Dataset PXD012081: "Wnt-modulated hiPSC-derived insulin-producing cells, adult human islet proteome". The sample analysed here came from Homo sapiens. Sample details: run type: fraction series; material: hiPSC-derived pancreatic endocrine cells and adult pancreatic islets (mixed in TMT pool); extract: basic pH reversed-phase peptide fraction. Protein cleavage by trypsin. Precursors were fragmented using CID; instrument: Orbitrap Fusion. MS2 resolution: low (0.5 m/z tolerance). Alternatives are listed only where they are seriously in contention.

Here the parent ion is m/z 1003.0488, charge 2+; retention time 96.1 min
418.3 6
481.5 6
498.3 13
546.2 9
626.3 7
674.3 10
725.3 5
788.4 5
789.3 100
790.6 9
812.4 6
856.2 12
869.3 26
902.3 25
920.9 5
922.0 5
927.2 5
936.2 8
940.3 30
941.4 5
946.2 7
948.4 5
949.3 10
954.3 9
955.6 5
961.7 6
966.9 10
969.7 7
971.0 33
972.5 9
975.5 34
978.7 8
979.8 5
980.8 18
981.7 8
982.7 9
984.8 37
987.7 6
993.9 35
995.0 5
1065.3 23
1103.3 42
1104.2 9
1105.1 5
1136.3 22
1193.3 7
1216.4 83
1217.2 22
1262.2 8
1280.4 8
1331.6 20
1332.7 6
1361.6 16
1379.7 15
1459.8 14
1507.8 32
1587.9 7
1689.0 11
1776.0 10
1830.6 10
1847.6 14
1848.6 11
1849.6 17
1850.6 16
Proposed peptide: (tmt)-STQQDIYAGSVQPILR
Confidence: very strong, 99%
Modifications: a TMT 6/10/11-plex tag on the N-terminus; Formula: C85[13C]4H146N23[15N]O28; Explained intensity: 62%; Protein match: Kinesin-like protein KIF22 (KIF22, Q14807); Residues: 98-113; Species: Homo sapiens; Neutral mass: 2004.083 Da; Residues whose order the peaks leave open: P13-L15
Ions assigned: b2 (418.3); y4 (498.3); b3 (546.2); y5 (626.3); b4 (674.3); y6 (725.3); b5 (789.3); y7 (812.4); y8 (869.3); b6 (902.3); y9 (940.3); y9 iso1 (941.4); p-H2O^2+ (993.9); b7 (1065.3); y10 (1103.3); y10 iso1 (1104.2); b8 (1136.3); b9 (1193.3); y11 (1216.4); y11 iso1 (1217.2); b10 (1280.4); y12 (1331.6); y12 iso1 (1332.7); b11-H2O (1361.6); b11 (1379.7); y13 (1459.8); b12 (1507.8); y15 (1689.0); b15 (1830.6)